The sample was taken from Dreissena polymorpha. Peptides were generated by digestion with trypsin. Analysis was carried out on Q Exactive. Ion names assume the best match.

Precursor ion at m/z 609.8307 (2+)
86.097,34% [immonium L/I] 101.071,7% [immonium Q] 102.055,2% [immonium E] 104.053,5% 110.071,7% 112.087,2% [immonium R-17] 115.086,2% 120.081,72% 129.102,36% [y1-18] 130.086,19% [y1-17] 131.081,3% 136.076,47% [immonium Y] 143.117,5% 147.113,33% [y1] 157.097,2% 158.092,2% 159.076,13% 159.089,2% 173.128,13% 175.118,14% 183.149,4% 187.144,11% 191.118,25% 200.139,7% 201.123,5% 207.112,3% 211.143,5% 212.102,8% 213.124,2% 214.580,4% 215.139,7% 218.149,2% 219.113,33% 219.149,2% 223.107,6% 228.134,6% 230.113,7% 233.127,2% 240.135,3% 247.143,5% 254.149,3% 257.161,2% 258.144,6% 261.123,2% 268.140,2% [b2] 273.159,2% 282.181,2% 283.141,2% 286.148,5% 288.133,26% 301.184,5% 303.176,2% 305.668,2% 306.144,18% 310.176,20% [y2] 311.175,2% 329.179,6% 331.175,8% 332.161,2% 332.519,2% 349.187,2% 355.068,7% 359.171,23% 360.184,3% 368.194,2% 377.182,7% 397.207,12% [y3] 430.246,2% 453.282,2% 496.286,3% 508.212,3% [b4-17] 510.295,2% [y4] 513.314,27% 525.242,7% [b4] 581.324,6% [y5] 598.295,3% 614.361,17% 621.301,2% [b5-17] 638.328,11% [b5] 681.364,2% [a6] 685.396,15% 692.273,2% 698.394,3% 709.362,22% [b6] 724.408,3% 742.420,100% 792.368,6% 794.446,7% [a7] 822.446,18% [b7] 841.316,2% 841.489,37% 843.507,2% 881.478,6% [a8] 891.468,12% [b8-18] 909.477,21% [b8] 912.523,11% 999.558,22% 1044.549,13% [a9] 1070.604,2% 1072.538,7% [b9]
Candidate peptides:
1. [Gln->pyro-Glu]-QRQEIALSYK (0.99)
Mods: cyclisation to pyroglutamate on the N-terminus
Chemical formula: C54H87N15O17
Calculated mass: 1217.6404 Da
Precursor mass error: +5.3 ppm
Share of listed intensity explained: 34%
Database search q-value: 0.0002
Observed mass: 1217.647 Da
Stretches of unproven order: Q1-R2, Q3-E4
Apparently also in the isolation window: FASAVGATPIAGR (2+), giving y1 175.118, b2 219.113, y3 303.176, b3 306.144, b4 377.182, y5 513.314, y6 614.361, y7 685.396, y8 742.420, y9 841.489, y10 912.523, y11 999.558